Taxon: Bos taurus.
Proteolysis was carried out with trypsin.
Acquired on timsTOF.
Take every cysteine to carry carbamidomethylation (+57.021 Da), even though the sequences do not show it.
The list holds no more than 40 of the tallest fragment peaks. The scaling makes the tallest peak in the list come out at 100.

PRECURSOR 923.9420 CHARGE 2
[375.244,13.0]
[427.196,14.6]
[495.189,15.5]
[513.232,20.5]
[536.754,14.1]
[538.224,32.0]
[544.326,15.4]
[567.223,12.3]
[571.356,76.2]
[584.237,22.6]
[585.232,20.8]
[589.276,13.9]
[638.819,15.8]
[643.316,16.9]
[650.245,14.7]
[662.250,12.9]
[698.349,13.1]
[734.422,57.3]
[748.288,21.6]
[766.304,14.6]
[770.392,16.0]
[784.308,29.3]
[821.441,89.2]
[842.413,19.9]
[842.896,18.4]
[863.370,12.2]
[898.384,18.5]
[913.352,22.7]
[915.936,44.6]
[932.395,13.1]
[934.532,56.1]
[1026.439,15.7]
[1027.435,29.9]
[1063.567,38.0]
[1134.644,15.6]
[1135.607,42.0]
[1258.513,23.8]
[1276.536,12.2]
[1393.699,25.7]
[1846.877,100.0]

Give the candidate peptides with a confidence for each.
  YGSFEEAELSYPVLSR 0.99

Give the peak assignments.
y5 (571.36); b5 (584.24); y6 (734.42); b7-H2O (766.30); y13²⁺ (770.39); b7 (784.31); y7 (821.44); y15²⁺ (842.41); b8 (913.35); y8 (934.53); b9 (1026.44); y9 (1063.57); b11-H2O (1258.51); b11 (1276.54); parent (1846.88)

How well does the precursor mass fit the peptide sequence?
Expected m/z 923.9465; deviation -4.9 ppm.